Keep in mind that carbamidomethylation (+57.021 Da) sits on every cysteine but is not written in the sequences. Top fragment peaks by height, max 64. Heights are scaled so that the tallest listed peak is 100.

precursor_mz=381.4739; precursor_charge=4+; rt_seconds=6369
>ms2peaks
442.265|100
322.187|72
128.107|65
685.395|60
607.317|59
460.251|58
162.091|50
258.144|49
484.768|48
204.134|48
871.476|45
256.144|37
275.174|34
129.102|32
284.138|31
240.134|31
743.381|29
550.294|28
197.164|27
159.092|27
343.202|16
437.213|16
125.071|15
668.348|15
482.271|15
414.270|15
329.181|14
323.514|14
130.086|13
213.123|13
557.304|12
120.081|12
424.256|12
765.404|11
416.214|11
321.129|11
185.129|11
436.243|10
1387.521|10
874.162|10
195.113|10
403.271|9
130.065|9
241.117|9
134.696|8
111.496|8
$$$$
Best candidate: KEAIIPWLRPDGK (secure, 99%)
Calculated mass: 1521.8667 Da | Error: -0.2 ppm | Backbone bonds with an ion: 8 of 12 | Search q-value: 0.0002 | Protein match: S-adenosylmethionine synthase (metK, B9L8D3) | Observed mass: 1521.866 Da
Ions assigned: 129.10 is y1-H2O, 130.09 is y1-NH3, 159.09 is immonium W, 185.13 is int(AI), 204.13 is y2, 213.12 is b4-NH3(2+), 240.13 is b2-H2O, 241.12 is b2-NH3, 256.14 is int(PW-CO), 258.14 is b2, 284.14 is int(PW), 323.51 is y8(3+), 329.18 is b3, 343.20 is y6(2+), 414.27 is a4, 416.21 is y4, 424.26 is b4-H2O, 436.24 is y7(2+), 442.27 is b4, 482.27 is int(LRPD), 484.77 is y8(2+), 685.40 is y6, 765.40 is int(PWLRPD), 871.48 is y7

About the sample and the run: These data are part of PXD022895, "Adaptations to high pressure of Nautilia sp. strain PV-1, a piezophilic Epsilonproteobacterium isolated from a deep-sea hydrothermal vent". Sample origin: Nautilia sp. PV-1. The sample: strain: PV-1; material: cells; genome: NZ_CP026530. Digest: trypsin. Instrument = Q Exactive HF.